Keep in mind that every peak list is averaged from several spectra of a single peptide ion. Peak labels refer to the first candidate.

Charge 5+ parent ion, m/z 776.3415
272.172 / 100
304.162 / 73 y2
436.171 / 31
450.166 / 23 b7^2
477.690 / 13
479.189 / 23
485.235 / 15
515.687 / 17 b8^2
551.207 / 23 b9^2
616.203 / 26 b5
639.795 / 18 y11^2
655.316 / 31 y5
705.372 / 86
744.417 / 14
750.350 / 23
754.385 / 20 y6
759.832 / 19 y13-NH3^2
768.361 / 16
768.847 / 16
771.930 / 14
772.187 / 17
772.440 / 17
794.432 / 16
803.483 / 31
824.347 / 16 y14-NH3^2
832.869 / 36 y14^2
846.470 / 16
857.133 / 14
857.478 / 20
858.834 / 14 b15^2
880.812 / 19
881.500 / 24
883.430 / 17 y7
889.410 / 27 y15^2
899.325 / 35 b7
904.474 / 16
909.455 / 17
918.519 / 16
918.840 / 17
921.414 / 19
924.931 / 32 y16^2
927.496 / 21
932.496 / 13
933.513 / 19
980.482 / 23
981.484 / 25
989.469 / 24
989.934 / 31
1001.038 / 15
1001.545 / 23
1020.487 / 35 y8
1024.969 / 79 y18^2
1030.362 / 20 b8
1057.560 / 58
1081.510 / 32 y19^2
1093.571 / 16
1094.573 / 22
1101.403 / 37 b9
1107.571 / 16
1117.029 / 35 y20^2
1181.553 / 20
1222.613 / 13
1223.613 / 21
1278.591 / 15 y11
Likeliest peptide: SC(cam)AHC(cam)PWMAMN(deam)GLQAIAEALEQEGSNHEVHVDER
Confidence in the match: confident, 99%
Elemental formula: C160H245N49O56S4 | Theoretical neutral mass: 3876.6713 Da | Share of listed intensity explained: 41% | Protein match: Quinolinate synthase (nadA, P11458) | Taxon: Escherichia coli

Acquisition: organism=Escherichia coli. Precursors were fragmented using HCD.